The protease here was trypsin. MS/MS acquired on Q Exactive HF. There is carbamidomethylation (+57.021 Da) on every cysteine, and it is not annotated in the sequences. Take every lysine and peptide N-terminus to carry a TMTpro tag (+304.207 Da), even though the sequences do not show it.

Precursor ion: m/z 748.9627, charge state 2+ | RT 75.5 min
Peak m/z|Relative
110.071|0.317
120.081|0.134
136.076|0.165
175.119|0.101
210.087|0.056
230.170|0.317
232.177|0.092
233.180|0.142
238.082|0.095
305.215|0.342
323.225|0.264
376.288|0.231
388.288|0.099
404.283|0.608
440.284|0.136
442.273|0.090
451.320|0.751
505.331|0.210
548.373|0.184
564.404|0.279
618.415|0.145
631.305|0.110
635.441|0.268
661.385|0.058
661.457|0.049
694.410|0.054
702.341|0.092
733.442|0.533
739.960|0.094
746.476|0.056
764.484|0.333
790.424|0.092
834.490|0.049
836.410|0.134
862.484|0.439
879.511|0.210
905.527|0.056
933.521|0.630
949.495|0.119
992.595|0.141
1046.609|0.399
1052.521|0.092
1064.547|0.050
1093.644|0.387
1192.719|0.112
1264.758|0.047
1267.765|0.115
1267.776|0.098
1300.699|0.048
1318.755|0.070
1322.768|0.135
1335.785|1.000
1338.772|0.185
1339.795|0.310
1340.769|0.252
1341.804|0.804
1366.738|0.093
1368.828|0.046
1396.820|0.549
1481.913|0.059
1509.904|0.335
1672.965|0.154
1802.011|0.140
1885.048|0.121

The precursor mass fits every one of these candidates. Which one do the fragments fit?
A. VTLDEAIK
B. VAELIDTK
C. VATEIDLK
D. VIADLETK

Choice A, VTLDEAIK. In terms of matched b and y ions, the counts are 14 for A, 4 for B, 6 for C and 4 for D.

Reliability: confident, 99%
Assigned peaks: y1 = 451.320 | b6 = 933.521 | b1 = 404.283 | b4 = 733.442 | b5 = 862.484 | b7 = 1046.609 | y7 = 1093.644 | tag ion = 305.215 | y4 = 764.484 | y2 = 564.404 | y3 = 635.441 | a1 = 376.288 | y5 = 879.511 | b2 = 505.331 | b3 = 618.415 | y6 = 992.595 | precursor-H2O++ = 739.960 | y4-H2O = 746.476 | a6 = 905.527 | a5 = 834.490